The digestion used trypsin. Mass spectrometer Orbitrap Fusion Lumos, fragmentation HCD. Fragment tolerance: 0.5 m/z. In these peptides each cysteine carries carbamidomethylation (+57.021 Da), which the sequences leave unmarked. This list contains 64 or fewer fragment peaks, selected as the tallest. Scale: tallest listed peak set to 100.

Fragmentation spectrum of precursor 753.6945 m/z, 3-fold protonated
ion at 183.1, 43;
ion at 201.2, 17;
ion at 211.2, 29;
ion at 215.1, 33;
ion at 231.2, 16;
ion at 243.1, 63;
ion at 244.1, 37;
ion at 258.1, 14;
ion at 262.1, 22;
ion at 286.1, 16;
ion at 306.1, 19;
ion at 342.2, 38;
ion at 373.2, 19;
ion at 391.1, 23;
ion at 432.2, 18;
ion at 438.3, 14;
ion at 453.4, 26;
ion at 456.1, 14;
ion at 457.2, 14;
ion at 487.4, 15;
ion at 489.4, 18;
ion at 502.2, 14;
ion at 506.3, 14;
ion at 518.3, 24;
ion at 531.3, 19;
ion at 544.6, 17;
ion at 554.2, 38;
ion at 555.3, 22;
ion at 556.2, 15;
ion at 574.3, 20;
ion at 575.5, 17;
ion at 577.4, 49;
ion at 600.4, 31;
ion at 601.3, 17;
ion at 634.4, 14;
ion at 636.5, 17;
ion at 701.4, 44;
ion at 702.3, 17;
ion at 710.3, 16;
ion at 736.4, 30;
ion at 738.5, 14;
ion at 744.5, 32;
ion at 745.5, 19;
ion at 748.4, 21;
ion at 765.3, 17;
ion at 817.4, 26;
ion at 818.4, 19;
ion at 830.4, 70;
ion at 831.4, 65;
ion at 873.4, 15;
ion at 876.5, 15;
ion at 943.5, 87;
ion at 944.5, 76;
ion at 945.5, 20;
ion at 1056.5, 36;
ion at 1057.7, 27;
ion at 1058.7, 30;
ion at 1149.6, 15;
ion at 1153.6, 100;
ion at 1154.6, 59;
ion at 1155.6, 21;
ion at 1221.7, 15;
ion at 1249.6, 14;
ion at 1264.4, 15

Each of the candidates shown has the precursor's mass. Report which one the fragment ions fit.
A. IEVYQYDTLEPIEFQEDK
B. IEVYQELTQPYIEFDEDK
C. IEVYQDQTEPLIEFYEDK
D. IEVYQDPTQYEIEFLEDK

C fits best.

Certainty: very strong
Assigned peaks: y(9) 1153.6 | y(7) 943.5 | y(6) 830.4 | b(2) 243.1 | y(9) isotope 1154.6 | y(9)++ 577.4 | y(5) 701.4 | b(3) 342.2 | y(4) 554.2 | y(8) 1056.5 | a(2) 215.1 | y(8) isotope 1057.7 | y(3) 391.1 | y(2) 262.1 | b(6) 748.4 | y(3)-H2O 373.2 | b(8)++ 489.4 | y(5) isotope 702.3 | b(7) 876.5